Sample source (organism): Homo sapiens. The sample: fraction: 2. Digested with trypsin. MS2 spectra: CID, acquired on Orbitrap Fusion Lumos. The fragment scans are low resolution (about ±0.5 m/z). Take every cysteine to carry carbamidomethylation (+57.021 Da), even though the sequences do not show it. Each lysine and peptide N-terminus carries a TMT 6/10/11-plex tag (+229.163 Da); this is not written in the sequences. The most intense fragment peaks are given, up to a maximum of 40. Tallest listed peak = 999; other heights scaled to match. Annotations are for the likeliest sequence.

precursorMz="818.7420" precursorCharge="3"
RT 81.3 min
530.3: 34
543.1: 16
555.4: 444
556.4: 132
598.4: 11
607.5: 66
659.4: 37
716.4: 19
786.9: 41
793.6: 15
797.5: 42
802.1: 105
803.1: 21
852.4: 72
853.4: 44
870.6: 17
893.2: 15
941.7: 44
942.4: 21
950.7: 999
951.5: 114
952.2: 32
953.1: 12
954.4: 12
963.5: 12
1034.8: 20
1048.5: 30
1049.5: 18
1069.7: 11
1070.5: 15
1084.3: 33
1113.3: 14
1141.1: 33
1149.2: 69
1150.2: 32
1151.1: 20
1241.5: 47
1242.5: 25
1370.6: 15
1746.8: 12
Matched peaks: y5 at 555.4; y9^2+ at 607.5; y12^2+ at 802.1; b5 at 852.4; b8 at 1241.5; b9 at 1370.6; b12^2+ at 950.7; b14^2+ at 1034.8; b15^2+ at 1084.3; y5 13C at 556.4; b5 13C at 853.4; b8 13C at 1242.5
Rank 1: SFSWDNCDEGKDPAVIR
Assignment confidence: almost certain, 99%
PTMs: only the fixed ones
Chemical formula: C101[13C]8H166N26[15N]2O34S
Theoretical neutral mass: 2453.2051 Da
Precursor mass error: -0.4 ppm
Matched intensity: 72%
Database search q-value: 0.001
From protein: Ganglioside GM2 activator (GM2A, P17900)
Position in protein: 33-49
Protein's organism: Homo sapiens
Residues the ladder does not order: S1-D5, N6-D8, G10-D12, P13-A14, I16-R17